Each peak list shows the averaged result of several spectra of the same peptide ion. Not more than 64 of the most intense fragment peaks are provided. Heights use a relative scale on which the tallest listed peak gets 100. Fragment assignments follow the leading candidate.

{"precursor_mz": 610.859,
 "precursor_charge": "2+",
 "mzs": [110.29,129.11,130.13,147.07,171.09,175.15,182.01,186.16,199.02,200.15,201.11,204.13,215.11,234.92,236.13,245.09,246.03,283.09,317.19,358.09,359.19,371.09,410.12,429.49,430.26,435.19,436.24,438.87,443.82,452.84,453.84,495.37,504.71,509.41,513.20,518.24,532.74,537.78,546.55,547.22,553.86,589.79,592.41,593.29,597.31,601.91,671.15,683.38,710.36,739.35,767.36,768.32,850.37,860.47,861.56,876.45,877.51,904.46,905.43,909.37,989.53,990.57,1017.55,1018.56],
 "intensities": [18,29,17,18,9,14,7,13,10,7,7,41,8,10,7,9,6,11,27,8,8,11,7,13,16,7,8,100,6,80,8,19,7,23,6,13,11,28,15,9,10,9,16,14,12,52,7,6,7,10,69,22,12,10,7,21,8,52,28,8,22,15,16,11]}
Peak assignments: y1-H2O at 129.11, y1 at 147.07, y2-H2O at 186.16, y2 at 204.13, b2 at 215.11, y3 at 317.19, b3 at 371.09, y4-H2O at 436.24, b8++ at 452.84, b9++ at 509.41, b10++ at 537.78, b5 at 597.31, p-H2O++ at 601.91, b6 at 710.36, b7 at 767.36, b7 13C at 768.32, y8 at 850.37, a8 at 876.45, b8 at 904.46, b8 13C at 905.43, y9-NH3 or a9 at 989.53, b9 at 1017.55, b9 13C at 1018.56
Leading candidate: LTRPELGHLGK (confidence 0.99)
Modifications: none; Chemical formula: C54H93N17O15; Theoretical neutral mass: 1219.7037 Da; Bonds covered: 8 of 10; Order not shown by the fragments: L1-T2, P4-E5

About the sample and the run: Organism(s): Zea mays. Fragmentation technique: HCD. The fragment scans are low resolution (about ±0.5 m/z).